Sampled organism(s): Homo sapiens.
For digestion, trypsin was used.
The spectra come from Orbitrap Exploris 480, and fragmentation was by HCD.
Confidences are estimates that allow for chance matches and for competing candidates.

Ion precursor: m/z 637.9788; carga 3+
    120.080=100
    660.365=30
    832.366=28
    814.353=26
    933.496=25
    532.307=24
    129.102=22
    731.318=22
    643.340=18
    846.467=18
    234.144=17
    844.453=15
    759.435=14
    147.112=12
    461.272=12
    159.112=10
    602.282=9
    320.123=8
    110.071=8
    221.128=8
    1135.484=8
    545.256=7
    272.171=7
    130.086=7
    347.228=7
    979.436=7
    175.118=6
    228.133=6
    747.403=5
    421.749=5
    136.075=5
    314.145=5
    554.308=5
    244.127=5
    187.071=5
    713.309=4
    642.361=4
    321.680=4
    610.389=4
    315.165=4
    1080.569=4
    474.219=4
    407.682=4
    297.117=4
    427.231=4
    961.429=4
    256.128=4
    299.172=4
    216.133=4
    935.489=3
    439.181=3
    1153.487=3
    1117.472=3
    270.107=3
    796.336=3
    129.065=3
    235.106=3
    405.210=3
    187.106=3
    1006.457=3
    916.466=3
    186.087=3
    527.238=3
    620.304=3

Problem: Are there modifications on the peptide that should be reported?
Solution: No reportable modification.

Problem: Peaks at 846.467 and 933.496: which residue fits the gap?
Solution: It works out to 87.029, which fits serine (S) (residue mass 87.032).

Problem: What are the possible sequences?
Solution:
1. KDTEAGETFSSVQANLSK (prob. 99%)

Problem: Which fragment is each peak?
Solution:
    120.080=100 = immonium F
    660.365=30 = y6
    832.366=28 = b8
    814.353=26 = b8-H2O
    933.496=25 = y9
    532.307=24 = y5
    129.102=22 = y1-H2O
    731.318=22 = b7
    643.340=18 = y6-NH3
    846.467=18 = y8
    234.144=17 = y2
    844.453=15 = ?
    759.435=14 = y7
    147.112=12 = y1
    461.272=12 = y4
    159.112=10 = internal-SV-CO
    602.282=9 = b6
    320.123=8 = ?
    110.071=8 = ?
    221.128=8 = ?
    1135.484=8 = b11-H2O
    545.256=7 = b5
    272.171=7 = ?
    130.086=7 = y1-NH3
    347.228=7 = y3
    979.436=7 = b9
    175.118=6 = ?
    228.133=6 = internal-VQ
    747.403=5 = ?
    421.749=5 = ?
    136.075=5 = ?
    314.145=5 = internal-QAN
    554.308=5 = ?
    244.127=5 = b2
    187.071=5 = internal-GE
    713.309=4 = b7-H2O
    642.361=4 = y6-H2O
    321.680=4 = y6-H2O++
    610.389=4 = ?
    315.165=4 = internal-SVQ
    1080.569=4 = y10
    474.219=4 = b4
    407.682=4 = b8-H2O++
    297.117=4 = ?
    427.231=4 = internal-QANL
    961.429=4 = b9-H2O
    256.128=4 = ?
    299.172=4 = internal-VQA
    216.133=4 = a2
    935.489=3 = ?
    439.181=3 = ?
    1153.487=3 = b11
    1117.472=3 = ?
    270.107=3 = ?
    796.336=3 = ?
    129.065=3 = internal-AG
    235.106=3 = internal-FS
    405.210=3 = ?
    187.106=3 = internal-SV
    1006.457=3 = ?
    916.466=3 = y9-NH3
    186.087=3 = internal-AN
    527.238=3 = b5-H2O
    620.304=3 = ?